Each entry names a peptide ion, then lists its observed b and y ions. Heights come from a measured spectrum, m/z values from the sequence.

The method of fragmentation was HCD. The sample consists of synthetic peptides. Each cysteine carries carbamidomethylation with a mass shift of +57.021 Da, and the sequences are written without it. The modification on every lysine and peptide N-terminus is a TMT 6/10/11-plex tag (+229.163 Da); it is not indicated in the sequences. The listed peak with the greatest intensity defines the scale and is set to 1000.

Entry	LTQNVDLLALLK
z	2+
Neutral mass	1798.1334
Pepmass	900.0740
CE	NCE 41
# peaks
1456.894 Th, 30 = y11+
1423.872 Th, 20 = b11+
1355.846 Th, 10 = y10+
1310.788 Th, 60 = b10+
1227.787 Th, 30 = y9+
1197.704 Th, 230 = b9+
1126.667 Th, 270 = b8+
1113.745 Th, 40 = y8+
1013.583 Th, 410 = b7+
900.499 Th, 1000 = b6+
899.649 Th, 160 = y6+
786.565 Th, 160 = y5+
785.472 Th, 190 = b5+
686.403 Th, 550 = b4+
673.481 Th, 380 = y4+
602.444 Th, 370 = y3+
572.361 Th, 370 = b3+
489.360 Th, 550 = y2+
444.302 Th, 440 = b2+
376.276 Th, 890 = y1+
343.254 Th, 730 = b1+

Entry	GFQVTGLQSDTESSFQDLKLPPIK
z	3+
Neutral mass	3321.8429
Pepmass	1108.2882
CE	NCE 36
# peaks
1492.748 Th, 30 = b12+
1331.739 Th, 40 = y20++
1320.700 Th, 160 = b20++
1266.891 Th, 30 = y7+
1264.158 Th, 220 = b19++
1262.658 Th, 120 = b10+
1153.807 Th, 40 = y6+
1147.631 Th, 40 = b9+
1132.133 Th, 30 = y16++
1060.599 Th, 120 = b8+
1031.103 Th, 80 = y14++
932.540 Th, 130 = b7+
916.058 Th, 40 = y12++
872.542 Th, 60 = y11++
819.456 Th, 110 = b6+
796.549 Th, 160 = y5+
762.435 Th, 120 = b5+
691.463 Th, 20 = y8++
683.465 Th, 1000 = y4+
661.387 Th, 170 = b4+
633.949 Th, 250 = y7++
586.413 Th, 160 = y3+
577.407 Th, 50 = y6++
562.319 Th, 170 = b3+
489.360 Th, 80 = y2+
434.260 Th, 50 = b2+
376.276 Th, 320 = y1+
342.236 Th, 30 = y4++
287.192 Th, 60 = b1+

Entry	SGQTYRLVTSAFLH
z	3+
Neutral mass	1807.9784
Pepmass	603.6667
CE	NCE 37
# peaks
1540.832 Th, 10 = b12+
1393.764 Th, 20 = b11+
827.462 Th, 100 = b13++
770.920 Th, 370 = b12++
697.385 Th, 470 = b11++
661.867 Th, 210 = b10++
618.351 Th, 30 = b9++
567.827 Th, 30 = b8++
518.293 Th, 20 = b7++
502.282 Th, 20 = b3+
461.751 Th, 40 = b6++
416.229 Th, 10 = y3+
317.202 Th, 10 = b1+
269.161 Th, 90 = y2+
156.077 Th, 1000 = y1+

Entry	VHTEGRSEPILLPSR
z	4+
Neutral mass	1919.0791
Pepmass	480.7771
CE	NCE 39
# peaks
795.509 Th, 40 = y7+
727.902 Th, 40 = y13++
724.907 Th, 220 = b11++
696.388 Th, 60 = b4+
677.378 Th, 50 = y12++
668.365 Th, 600 = b10++
611.823 Th, 440 = b9++
585.372 Th, 360 = y5+
563.296 Th, 620 = b8++
498.775 Th, 50 = b7++
472.288 Th, 420 = y4+
466.298 Th, 130 = b2+
455.259 Th, 100 = b6++
408.217 Th, 260 = b9+++
375.867 Th, 220 = b8+++
359.204 Th, 1000 = y3+
329.239 Th, 370 = b1+
284.176 Th, 20 = b3++
262.151 Th, 100 = y2+
233.652 Th, 90 = b2++
180.106 Th, 90 = y3++
175.119 Th, 350 = y1+

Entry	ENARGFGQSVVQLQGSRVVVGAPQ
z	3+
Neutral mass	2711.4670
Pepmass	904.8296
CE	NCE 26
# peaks
1235.180 Th, 607 = b22++
1199.661 Th, 71 = b21++
1171.151 Th, 179 = b20++
1121.616 Th, 107 = b19++
1097.606 Th, 36 = y11+
969.548 Th, 71 = y10+
904.484 Th, 571 = b6+
872.471 Th, 107 = b14++
808.441 Th, 107 = b13++
751.899 Th, 143 = b12++
687.870 Th, 107 = b11++
638.336 Th, 71 = b10++
471.256 Th, 36 = y5+
372.188 Th, 71 = y4+
315.166 Th, 36 = y3+
244.129 Th, 1000 = y2+
147.076 Th, 36 = y1+

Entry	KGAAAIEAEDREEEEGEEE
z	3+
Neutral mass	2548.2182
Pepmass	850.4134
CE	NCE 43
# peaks
1579.588 Th, 30 = y13+
1450.545 Th, 60 = y12+
1414.794 Th, 30 = b10+
1299.767 Th, 30 = b9+
1250.465 Th, 80 = y10+
1170.725 Th, 30 = b8+
1137.068 Th, 40 = b17++
1135.439 Th, 160 = y9+
1099.688 Th, 90 = b7+
1072.547 Th, 20 = b16++
1044.036 Th, 50 = b15++
979.515 Th, 40 = b14++
970.645 Th, 80 = b6+
914.994 Th, 40 = b13++
857.561 Th, 230 = b5+
786.524 Th, 230 = b4+
715.487 Th, 120 = b3+
707.901 Th, 220 = b10++
650.387 Th, 150 = b9++
644.450 Th, 50 = b2+
587.428 Th, 150 = b1+
585.866 Th, 230 = b8++
550.347 Th, 570 = b7++
485.826 Th, 290 = b6++
429.284 Th, 1000 = b5++
393.766 Th, 980 = b4++
358.247 Th, 730 = b3++
322.728 Th, 180 = b2++
294.218 Th, 70 = b1++
277.103 Th, 20 = y2+
148.060 Th, 270 = y1+

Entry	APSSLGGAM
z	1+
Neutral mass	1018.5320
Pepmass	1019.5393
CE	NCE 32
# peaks
870.488 Th, 340 = b8+
799.451 Th, 350 = b7+
742.430 Th, 310 = b6+
719.339 Th, 730 = y8+
685.408 Th, 400 = b5+
622.286 Th, 20 = y7+
572.324 Th, 600 = b4+
535.254 Th, 40 = y6+
485.292 Th, 200 = b3+
448.222 Th, 50 = y5+
335.138 Th, 30 = y4+
301.207 Th, 1000 = b1+
221.095 Th, 20 = y2+
150.058 Th, 20 = y1+

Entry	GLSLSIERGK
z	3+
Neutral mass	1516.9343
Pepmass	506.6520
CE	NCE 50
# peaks
1118.673 Th, 20 = y8+
929.551 Th, 30 = b7+
918.557 Th, 20 = y6+
800.508 Th, 20 = b6+
687.424 Th, 350 = b5+
616.382 Th, 20 = y9++
600.392 Th, 430 = b4+
589.398 Th, 10 = y3+
559.840 Th, 20 = y8++
487.308 Th, 1000 = b3+
433.297 Th, 440 = y2+
400.276 Th, 430 = b2+
376.276 Th, 160 = y1+
295.203 Th, 50 = y3++
287.192 Th, 400 = b1+

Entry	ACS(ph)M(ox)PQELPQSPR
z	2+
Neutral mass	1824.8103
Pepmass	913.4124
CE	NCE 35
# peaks
1198.589 Th, 60 = y10+
1051.553 Th, 830 = y9+
826.442 Th, 220 = y7+
697.399 Th, 610 = y6+
584.315 Th, 1000 = y5+
487.262 Th, 50 = y4+
461.238 Th, 400 = b2+
359.204 Th, 210 = y3+
301.207 Th, 820 = b1+
272.172 Th, 470 = y2+
175.119 Th, 170 = y1+

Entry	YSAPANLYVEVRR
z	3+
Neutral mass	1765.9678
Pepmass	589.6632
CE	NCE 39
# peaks
1216.680 Th, 40 = y10+
1109.583 Th, 20 = b8+
946.520 Th, 120 = b7+
934.547 Th, 30 = y7+
833.435 Th, 590 = b6+
821.463 Th, 140 = y6+
796.935 Th, 100 = b12++
719.393 Th, 390 = b5+
687.878 Th, 110 = y12++
658.399 Th, 170 = y5+
648.355 Th, 60 = b4+
644.362 Th, 60 = y11++
608.844 Th, 200 = y10++
560.317 Th, 30 = y9++
559.331 Th, 110 = y4+
551.303 Th, 1000 = b3+
524.799 Th, 50 = y8++
480.266 Th, 240 = b2+
467.777 Th, 70 = y7++
430.288 Th, 100 = y3+
411.235 Th, 110 = y6++
393.234 Th, 130 = b1+
331.220 Th, 40 = y2+
329.703 Th, 80 = y5++
280.169 Th, 20 = y4++
215.648 Th, 170 = y3++
175.119 Th, 590 = y1+

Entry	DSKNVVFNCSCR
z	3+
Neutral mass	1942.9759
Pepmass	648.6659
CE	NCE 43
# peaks
942.392 Th, 200 = y7+
903.530 Th, 60 = b4+
843.324 Th, 300 = y6+
800.400 Th, 120 = y11++
696.255 Th, 150 = y5+
681.893 Th, 120 = b8++
624.871 Th, 130 = b7++
582.212 Th, 90 = y4+
551.337 Th, 480 = b6++
501.803 Th, 630 = b5++
452.269 Th, 730 = b4++
432.229 Th, 110 = b2+
422.182 Th, 110 = y3+
395.247 Th, 170 = b3++
345.197 Th, 800 = b1+
335.150 Th, 90 = y2+
175.119 Th, 1000 = y1+